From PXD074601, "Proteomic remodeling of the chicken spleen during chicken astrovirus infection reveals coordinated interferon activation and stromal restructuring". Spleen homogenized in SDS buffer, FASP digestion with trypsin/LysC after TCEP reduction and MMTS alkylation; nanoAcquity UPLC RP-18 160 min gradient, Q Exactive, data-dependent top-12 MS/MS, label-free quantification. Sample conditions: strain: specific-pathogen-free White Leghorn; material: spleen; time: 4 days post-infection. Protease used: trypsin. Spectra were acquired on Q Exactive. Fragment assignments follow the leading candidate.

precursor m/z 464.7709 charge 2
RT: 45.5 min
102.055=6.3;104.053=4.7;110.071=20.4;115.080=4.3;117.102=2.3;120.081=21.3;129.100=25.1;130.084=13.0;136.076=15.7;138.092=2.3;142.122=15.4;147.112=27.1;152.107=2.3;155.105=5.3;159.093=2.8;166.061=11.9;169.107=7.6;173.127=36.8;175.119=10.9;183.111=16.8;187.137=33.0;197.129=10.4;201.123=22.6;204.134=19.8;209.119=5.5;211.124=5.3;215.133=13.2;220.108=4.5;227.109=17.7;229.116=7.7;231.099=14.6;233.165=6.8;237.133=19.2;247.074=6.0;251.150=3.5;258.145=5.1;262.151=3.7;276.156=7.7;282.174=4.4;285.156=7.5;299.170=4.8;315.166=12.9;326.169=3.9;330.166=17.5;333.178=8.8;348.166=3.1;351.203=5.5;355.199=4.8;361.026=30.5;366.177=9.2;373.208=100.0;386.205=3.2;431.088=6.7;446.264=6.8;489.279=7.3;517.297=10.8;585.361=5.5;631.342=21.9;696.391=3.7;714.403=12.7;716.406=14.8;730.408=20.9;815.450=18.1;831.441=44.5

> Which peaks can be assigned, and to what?
147.112 → y1
276.156 → y2
373.208 → y3
585.361 → y5
714.403 → y6
815.450 → y7
130.084 → y1-NH3
258.145 → y2-H2O
355.199 → y3-H2O
696.391 → y6-H2O
197.129 → b2-H2O
326.169 → b3-H2O
330.166 → internal TEV
102.055 → imm E

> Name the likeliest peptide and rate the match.
ITEVIPEK
Probability correct: 0.99
Likely co-fragmented peptide: VTVNALEGK (2+), giving b2 201.123, y2 204.134, y3 333.178, y4 446.264, y5 517.297, y6 631.342, y7 730.408